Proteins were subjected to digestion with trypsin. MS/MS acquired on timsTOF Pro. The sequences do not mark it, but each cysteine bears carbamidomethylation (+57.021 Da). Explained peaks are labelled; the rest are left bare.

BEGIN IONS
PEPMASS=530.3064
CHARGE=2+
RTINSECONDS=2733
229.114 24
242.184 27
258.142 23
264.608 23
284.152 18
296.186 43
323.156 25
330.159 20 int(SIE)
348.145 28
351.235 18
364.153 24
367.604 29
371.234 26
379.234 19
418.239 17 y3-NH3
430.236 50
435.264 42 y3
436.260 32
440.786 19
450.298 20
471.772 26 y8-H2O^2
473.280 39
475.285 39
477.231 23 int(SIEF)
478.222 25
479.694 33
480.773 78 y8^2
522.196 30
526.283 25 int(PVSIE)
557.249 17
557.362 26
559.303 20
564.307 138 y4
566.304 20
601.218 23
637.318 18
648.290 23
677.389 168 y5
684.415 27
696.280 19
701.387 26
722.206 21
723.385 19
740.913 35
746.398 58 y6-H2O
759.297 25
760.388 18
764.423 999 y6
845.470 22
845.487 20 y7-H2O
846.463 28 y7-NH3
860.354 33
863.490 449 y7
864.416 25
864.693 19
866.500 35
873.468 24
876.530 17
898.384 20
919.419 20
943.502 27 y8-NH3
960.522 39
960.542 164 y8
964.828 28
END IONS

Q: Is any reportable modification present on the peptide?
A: No modifications to list.

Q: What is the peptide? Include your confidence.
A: VPVSIEFIR, 0.99

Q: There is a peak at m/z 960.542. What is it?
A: m/z 960.542 is labelled y8, which refers to the last 8 residues (PVSIEFIR), charge 1+.

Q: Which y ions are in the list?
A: y3, y4, y5, y6, y7 and y8.